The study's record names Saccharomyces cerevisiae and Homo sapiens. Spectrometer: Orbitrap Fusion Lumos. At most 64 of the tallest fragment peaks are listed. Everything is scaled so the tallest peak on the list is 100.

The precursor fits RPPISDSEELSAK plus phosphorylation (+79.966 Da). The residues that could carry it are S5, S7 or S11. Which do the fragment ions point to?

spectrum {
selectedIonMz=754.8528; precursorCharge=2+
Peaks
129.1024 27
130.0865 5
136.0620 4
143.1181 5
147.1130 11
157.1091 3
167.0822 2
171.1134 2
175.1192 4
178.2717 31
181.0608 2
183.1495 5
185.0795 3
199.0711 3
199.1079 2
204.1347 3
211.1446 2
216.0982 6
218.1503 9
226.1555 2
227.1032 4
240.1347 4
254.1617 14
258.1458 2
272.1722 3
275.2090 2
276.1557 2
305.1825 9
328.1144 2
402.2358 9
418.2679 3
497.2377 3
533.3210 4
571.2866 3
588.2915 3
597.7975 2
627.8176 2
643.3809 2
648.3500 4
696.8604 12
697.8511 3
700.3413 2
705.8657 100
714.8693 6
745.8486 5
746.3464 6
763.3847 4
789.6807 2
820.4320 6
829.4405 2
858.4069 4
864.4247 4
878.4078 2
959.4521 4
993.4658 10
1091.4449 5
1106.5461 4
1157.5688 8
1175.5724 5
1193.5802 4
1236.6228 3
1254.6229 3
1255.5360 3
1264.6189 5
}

The fragment evidence, y7 at 763.3847 and y8 at 878.4078, agrees with S5 but not with S7. S5 fits y3 at 305.1825, y7 at 763.3847 and b9 at 1091.4449; the alternative, S11, fails to. The location is S5: RPPIS[Phospho]DSEELSAK.

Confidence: 0.99
Peak identities:
  129.10 y1-H2O
  130.09 y1-NH3
  147.11 y1
  183.15 internal PI-CO
  211.14 internal PI
  218.15 y2
  254.16 b2
  305.18 y3
  418.27 y4
  497.24 b9-H3PO4++
  533.32 b5-H3PO4
  627.82 y12-H3PO4++
  648.35 b6-H3PO4
  705.87 prec-H3PO4++
  745.85 prec-H2O++
  746.35 prec-H2O++ M+1
  763.38 y7
  864.42 b8-H3PO4
  878.41 y8
  993.47 b9-H3PO4
  1091.44 b9
  1106.55 b10-H3PO4
  1157.57 y11-H3PO4
  1193.58 b11-H3PO4
  1254.62 y12-H3PO4
  1264.62 b12-H3PO4